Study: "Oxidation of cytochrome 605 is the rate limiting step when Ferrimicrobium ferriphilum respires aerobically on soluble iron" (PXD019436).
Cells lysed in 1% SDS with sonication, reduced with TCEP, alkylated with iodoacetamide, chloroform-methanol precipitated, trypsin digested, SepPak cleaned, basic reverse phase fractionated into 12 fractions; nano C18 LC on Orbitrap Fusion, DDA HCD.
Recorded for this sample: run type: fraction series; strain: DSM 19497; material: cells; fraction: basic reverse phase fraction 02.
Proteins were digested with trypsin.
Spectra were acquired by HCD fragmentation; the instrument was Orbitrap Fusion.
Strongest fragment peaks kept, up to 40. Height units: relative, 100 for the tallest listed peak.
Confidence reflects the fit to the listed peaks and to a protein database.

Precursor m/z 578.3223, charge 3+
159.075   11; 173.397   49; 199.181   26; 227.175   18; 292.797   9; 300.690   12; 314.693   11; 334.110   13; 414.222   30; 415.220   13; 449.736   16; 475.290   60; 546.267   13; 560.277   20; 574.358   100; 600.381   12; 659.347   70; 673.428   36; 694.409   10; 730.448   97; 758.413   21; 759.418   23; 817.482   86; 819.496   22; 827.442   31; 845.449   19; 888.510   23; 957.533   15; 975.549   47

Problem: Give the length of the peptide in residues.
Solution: 17 residues in total.

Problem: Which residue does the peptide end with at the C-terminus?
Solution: K (lysine).

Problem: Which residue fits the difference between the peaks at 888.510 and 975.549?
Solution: With a residue mass of 87.032, serine (S) matches the gap of 87.039.

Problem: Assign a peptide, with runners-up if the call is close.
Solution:
  LIM(+15.99)GEVVSASGVVTQVK	99%

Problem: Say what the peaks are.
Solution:
* 475.290 = y4
* 574.358 = y5
* 673.428 = y6
* 730.448 = y7
* 817.482 = y8
* 888.510 = y9
* 975.549 = y10
* 227.175 = b2
* 560.277 = b5
* 659.347 = b6
* 758.413 = b7
* 845.449 = b8
* 957.533 = y10-18
* 827.442 = b8-18
* 199.181 = a2
* 159.075 = SA internal
* 334.110 = M(+15.99)GE internal
* 415.220 = EVVS internal